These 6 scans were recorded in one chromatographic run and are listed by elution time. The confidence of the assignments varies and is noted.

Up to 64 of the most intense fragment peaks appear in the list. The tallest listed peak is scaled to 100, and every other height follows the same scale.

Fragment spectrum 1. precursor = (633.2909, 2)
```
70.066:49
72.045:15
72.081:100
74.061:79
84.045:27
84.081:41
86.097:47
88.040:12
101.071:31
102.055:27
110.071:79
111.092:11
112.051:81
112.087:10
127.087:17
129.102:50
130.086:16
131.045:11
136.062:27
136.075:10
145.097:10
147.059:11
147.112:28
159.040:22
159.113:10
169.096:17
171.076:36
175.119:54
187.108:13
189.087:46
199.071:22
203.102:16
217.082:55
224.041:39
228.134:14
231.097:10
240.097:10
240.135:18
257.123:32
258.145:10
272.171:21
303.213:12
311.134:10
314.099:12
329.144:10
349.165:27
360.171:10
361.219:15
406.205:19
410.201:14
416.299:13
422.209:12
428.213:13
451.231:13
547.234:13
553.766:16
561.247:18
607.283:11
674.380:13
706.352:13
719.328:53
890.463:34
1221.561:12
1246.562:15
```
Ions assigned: none
Putative peptide: no reliable match
Observed mass: 1264.567 Da

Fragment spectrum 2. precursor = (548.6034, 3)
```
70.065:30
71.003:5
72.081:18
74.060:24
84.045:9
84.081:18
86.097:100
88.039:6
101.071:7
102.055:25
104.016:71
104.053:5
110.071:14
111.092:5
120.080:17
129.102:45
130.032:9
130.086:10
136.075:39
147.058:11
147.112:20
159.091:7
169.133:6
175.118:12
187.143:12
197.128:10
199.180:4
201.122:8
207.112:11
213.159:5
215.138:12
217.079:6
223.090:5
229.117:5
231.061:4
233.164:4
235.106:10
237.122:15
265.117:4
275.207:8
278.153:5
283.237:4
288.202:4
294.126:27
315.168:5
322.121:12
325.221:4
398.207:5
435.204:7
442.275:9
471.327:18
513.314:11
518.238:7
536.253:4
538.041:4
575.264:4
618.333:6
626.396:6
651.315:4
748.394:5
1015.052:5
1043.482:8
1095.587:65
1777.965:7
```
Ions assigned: none
Putative peptide: unknown
Observed mass: 1642.788 Da

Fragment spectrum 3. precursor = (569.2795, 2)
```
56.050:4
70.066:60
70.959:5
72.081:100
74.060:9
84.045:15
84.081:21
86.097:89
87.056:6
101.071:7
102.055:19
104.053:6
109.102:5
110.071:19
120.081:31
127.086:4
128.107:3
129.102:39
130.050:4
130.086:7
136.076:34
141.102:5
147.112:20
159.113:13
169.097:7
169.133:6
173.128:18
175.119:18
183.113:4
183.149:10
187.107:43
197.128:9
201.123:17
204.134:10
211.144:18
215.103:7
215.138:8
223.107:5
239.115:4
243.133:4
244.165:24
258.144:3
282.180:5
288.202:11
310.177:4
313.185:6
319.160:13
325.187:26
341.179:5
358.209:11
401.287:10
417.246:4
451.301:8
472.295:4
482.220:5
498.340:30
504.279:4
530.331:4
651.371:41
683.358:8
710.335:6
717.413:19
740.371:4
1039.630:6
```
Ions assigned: none
Putative peptide: no reliable match
Observed mass: 1136.544 Da

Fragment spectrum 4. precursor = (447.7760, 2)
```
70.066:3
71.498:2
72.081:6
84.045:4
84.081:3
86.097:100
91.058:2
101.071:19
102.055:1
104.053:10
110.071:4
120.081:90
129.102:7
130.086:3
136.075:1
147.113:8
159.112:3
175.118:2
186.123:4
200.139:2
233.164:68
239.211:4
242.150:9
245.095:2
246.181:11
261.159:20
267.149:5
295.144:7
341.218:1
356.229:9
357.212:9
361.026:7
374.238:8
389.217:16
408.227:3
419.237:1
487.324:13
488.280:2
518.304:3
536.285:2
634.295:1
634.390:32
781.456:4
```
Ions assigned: y1 +K (147.113), y2 +V (246.181), y3 +Q (374.238), y4 +L (487.324), y5 +F (634.390), y6 +F (781.456), b2 +LF (261.159), b3 +F (408.227), y1-H2O (129.102), y1-NH3 (130.086), y3-H2O (356.229), y3-NH3 (357.212), a2 (233.164), LQ internal (242.150), FF-CO internal (267.149), FF internal (295.144), LQV internal (341.218), FLQ internal (389.217), FFLQ internal (536.285), immonium V (72.081), immonium Q-NH3 (84.045), immonium K-NH3 (84.081), immonium L/I (86.097), immonium Q (101.071), immonium F (120.081)
Putative peptide: LFFLQVK
Estimated confidence: probable
Mods: none; Precursor error: -0.0 ppm; Cleavages seen: 6 of 6; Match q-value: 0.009; Observed mass: 893.537 Da; Residues the ladder does not order: none

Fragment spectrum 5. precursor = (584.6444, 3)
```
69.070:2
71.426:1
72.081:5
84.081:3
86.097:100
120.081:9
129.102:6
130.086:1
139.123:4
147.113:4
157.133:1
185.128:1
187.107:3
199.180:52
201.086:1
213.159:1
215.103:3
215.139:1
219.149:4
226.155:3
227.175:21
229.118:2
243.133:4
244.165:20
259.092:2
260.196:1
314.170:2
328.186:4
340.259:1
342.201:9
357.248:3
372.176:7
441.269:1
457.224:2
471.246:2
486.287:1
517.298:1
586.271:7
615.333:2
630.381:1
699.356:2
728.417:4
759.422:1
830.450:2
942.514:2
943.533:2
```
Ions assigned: y1 +K (147.113), y2 +L (260.196), b2 +DL (229.118), b3 +L (342.201), b4 +D (457.224), b5 +E (586.271), y1-H2O (129.102), y1-NH3 (130.086), TL internal (215.139), LLDE internal (471.246), immonium K-NH3 (84.081), immonium L/I (86.097), immonium F (120.081)
Putative peptide: DLLDEKKFIDC[+71.0371]TLK
Estimated confidence: favoured
Observed mass: 1750.911 Da
Likely interfering peptide: ILDVLEEIPK (2+), giving b2 (227.175), y2 (244.165), y3 (357.248), b4 (441.269), y4 (486.287), y5 (615.333), y6 (728.417), y8 (942.514)

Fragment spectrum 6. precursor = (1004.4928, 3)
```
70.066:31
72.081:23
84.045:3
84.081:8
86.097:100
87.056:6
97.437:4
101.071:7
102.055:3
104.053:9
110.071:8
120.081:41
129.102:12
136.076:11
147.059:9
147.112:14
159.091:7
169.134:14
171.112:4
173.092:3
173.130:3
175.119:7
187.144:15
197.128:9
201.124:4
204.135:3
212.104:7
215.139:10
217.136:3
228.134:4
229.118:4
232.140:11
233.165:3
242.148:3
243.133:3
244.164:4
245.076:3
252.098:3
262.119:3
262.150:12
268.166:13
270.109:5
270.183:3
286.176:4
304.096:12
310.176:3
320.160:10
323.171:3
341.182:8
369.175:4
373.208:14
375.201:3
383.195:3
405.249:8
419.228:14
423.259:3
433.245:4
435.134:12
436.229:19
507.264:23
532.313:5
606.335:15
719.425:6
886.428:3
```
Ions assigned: none
Putative peptide: unidentified
Observed mass: 3010.457 Da
Several fragments fit a peptide of similar m/z: ITAFVPNDGC[+71.0371]LNFIEENDEVLVAGFGR (3+), giving y1 (175.119), b2 (215.139), y2 (232.140), b3 (286.176), b4 (433.245), y4 (436.229), y5 (507.264), b5 (532.313), y6 (606.335), y7 (719.425)

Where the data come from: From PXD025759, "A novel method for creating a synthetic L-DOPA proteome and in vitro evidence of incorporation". The material is from Homo sapiens. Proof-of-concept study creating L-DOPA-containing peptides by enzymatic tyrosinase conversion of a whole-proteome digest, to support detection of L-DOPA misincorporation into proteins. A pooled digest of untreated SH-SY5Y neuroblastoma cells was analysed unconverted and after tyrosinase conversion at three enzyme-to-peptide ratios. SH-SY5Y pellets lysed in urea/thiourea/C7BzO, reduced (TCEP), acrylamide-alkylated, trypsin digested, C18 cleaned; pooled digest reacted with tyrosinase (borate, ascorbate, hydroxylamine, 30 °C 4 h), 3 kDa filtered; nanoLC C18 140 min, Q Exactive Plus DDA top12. Sample details: strain: SH-SY5Y; material: cell lysate tryptic digest (pooled, untreated cells); treatment: none (unconverted control digest); dose: none. For digestion, trypsin was used.